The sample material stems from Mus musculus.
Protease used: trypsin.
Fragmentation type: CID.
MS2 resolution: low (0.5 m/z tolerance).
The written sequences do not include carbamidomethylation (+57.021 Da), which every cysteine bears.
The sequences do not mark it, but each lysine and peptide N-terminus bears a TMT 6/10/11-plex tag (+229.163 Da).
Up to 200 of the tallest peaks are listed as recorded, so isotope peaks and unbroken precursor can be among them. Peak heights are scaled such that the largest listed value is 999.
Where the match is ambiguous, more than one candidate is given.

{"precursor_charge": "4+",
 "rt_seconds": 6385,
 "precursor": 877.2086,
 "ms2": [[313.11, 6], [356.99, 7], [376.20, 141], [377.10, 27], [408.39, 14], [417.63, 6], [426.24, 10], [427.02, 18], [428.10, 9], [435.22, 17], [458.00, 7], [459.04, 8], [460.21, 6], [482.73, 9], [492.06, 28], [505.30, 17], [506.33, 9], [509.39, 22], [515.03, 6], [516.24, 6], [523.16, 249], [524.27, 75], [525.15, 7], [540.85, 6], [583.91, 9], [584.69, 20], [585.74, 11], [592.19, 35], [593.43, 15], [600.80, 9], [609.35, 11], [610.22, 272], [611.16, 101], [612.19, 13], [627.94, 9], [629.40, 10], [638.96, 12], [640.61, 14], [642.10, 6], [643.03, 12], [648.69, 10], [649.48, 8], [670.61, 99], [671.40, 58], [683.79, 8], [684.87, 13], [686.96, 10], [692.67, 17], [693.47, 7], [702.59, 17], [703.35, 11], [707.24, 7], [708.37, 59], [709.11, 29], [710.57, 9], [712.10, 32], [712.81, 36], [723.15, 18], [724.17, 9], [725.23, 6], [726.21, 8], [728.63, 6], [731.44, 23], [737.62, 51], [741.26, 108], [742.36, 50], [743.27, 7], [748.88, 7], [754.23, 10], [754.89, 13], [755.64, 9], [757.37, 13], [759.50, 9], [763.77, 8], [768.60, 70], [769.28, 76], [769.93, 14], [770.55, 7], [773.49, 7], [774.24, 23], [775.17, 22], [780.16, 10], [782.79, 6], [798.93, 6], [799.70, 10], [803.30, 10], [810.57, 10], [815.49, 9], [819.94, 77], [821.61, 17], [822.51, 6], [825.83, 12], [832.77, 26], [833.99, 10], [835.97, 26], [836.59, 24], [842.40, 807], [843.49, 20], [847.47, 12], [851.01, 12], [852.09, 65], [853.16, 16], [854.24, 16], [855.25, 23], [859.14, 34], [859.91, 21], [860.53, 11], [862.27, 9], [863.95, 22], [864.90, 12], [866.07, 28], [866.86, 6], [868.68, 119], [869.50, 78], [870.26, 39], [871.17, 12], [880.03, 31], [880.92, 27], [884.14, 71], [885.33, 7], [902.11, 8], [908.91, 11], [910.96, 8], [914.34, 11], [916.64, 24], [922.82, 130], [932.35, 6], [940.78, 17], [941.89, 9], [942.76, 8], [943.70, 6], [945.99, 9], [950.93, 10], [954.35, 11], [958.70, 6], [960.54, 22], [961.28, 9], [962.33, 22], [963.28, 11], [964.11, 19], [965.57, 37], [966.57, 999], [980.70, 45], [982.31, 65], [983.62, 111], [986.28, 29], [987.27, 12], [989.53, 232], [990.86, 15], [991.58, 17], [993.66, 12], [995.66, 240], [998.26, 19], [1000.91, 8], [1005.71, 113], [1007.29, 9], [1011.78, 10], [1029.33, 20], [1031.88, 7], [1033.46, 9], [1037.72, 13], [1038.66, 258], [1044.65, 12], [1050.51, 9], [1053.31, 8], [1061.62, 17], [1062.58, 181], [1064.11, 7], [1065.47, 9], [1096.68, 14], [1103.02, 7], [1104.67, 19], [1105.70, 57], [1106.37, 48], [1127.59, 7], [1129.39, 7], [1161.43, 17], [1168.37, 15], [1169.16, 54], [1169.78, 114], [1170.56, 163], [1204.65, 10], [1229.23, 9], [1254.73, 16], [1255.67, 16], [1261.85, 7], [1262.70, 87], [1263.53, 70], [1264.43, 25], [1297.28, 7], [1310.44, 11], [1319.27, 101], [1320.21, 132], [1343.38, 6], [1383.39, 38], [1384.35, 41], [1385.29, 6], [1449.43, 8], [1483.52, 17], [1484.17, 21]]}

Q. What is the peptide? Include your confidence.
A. KIDSDSDGFLTENELSQWIQMSFK
Est. probability: 99%
Lower-ranked matches: none

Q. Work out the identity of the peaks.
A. y1 at 376.20, y1 isotope at 377.10, y2 at 523.16, y2 isotope at 524.27, y3-H2O at 592.19, y3 at 610.22, y3 isotope at 611.16, y4 at 741.26, y4 isotope at 742.36, y6 at 982.31, a5 at 989.53, b14++ at 1005.71, b16++ at 1105.70, b17++ at 1169.78, b18++ at 1262.70, b19++ at 1319.27

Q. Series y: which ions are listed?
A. y1, y2, y3, y4 and y6.

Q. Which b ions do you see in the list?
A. b14, b16, b17, b18 and b19.

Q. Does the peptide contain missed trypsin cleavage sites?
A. Yes, 1; the enzyme did not cut after K1.

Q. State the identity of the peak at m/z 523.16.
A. Assignment for m/z 523.16: y2, i.e. the last 2 residues (FK), charge 1+.